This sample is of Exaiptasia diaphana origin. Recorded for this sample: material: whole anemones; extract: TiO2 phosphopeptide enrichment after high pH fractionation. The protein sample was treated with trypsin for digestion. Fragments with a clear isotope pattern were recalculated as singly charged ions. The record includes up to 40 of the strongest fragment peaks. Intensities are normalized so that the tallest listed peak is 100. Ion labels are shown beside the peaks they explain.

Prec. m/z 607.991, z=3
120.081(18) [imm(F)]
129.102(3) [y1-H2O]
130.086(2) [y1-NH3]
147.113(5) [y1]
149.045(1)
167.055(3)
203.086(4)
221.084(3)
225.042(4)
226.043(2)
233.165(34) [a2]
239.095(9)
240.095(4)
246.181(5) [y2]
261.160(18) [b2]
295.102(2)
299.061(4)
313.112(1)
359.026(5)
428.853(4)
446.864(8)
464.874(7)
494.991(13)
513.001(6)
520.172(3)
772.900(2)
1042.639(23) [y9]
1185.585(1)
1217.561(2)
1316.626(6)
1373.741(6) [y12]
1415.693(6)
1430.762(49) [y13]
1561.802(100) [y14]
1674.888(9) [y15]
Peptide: FLMGSEDPFRPISVVK
Est. probability: 90%
Other possibilities: none close
Mods: none; Molecular formula: C84H132N20O23S; Calculated monoisotopic mass: 1820.9495 Da; Intensity explained: 73%; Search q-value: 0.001; Observed mass: 1820.951 Da